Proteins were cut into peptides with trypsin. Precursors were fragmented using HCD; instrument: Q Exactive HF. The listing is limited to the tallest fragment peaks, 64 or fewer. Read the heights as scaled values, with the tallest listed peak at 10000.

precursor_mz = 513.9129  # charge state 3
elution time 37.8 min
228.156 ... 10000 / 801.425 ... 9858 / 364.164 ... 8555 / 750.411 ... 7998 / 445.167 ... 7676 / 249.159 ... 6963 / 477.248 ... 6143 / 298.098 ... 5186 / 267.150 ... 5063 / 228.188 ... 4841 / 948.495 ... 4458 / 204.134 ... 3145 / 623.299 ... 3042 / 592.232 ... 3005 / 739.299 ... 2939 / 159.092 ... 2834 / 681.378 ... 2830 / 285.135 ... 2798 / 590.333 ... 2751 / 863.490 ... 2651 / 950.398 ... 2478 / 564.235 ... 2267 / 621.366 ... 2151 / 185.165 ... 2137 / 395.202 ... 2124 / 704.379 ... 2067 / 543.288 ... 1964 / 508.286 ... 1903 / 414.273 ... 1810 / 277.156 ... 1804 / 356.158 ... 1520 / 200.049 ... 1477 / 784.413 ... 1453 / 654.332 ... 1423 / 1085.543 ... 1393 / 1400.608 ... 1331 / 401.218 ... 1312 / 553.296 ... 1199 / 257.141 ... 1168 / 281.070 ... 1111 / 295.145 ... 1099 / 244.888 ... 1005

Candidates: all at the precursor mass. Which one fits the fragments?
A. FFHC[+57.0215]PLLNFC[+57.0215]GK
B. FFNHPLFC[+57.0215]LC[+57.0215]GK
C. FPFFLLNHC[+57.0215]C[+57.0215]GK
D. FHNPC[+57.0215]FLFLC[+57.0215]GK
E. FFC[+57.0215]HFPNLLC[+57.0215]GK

E, namely FFC[+57.0215]HFPNLLC[+57.0215]GK. Matched fragment ions of the b and y series: 6 for A, 5 for B, 2 for C, 4 for D and 15 for E.

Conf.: 0.99
Fragment ions: y(7) 801.425; y(3) 364.164; internal-FC[+57.0215]H 445.167; y(4) 477.248; internal-C[+57.0215]H 298.098; a(2) 267.150; y(8) 948.495; y(2) 204.134; y(10)^2+ 623.299; b(4) 592.232; b(5) 739.299; internal-HF 285.135; y(5) 590.333; b(7) 950.398; a(4) 564.235; y(6) 704.379; y(9)^2+ 543.288; y(7)-NH3 784.413; y(9) 1085.543; y(7)^2+ 401.218; internal-HF-CO 257.141; b(2) 295.145